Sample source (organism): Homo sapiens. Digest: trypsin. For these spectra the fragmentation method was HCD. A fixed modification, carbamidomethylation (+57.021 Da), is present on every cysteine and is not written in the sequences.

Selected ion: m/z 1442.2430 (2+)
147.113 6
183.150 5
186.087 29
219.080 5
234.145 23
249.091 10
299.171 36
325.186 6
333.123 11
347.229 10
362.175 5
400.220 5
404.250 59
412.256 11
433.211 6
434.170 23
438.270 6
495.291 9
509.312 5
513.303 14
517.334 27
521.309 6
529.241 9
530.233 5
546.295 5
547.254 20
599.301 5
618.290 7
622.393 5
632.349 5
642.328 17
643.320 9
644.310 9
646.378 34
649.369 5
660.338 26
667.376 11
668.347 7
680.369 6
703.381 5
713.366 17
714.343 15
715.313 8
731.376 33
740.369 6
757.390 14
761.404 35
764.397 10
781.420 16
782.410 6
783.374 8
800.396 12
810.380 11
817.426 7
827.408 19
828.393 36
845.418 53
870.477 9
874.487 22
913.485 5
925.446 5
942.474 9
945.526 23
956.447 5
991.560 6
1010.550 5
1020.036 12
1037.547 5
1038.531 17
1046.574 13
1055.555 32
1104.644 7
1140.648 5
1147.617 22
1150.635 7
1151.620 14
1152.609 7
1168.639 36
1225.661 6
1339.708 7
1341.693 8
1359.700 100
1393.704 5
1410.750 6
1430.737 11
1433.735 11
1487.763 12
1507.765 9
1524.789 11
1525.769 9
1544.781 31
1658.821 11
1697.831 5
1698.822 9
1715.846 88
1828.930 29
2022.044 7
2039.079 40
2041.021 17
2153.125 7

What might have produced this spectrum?
GQILTM(ox)ANPIIGNGGAPDTTALDELGLSK
P(correct): 0.99
Close rivals: n/a

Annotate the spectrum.
mz,ion
147.113,y1
186.087,b2
219.080,internal M(ox)A
234.145,y2
249.091,internal TM(ox)
299.171,b3
325.186,internal NPI
333.123,internal M(ox)AN
347.229,y3
362.175,internal LTM(ox)
404.250,y4
412.256,b4
433.211,internal LTM(ox)A
434.170,internal TM(ox)AN
438.270,internal NPII
495.291,b5-H2O
513.303,b5
517.334,y5
599.301,internal PDTTAL
642.328,b6-H2O
646.378,y6
660.338,b6
667.376,b7-CH4SO
703.381,a7
713.366,b7-H2O
714.343,b7-NH3
731.376,b7
761.404,y7
781.420,b8-CH4SO
817.426,a8
827.408,b8-H2O
828.393,b8-NH3
845.418,b8
874.487,y8
925.446,b9-NH3
942.474,b9
945.526,y9
991.560,b10-CH4SO
1020.036,y21^2+
1037.547,b10-H2O
1038.531,b10-NH3
1046.574,y10
1055.555,b10
1104.644,b11-CH4SO
1140.648,a11
1147.617,y11
1150.635,b11-H2O
1151.620,b11-NH3
1168.639,b11
1225.661,b12
1339.708,b13
1341.693,y13-H2O
1359.700,y13
1430.737,y14
1433.735,precursor-NH3^2+
1487.763,y15
1507.765,b16-NH3
1524.789,b16
1544.781,y16
1658.821,y17
1697.831,y18-H2O
1698.822,y18-NH3
1715.846,y18
1828.930,y19
2022.044,y21-NH3
2039.079,y21
2153.125,y22

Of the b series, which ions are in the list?
b2, b3, b4, b5, b6, b7, b8, b9, b10, b11, b12, b13 and b16.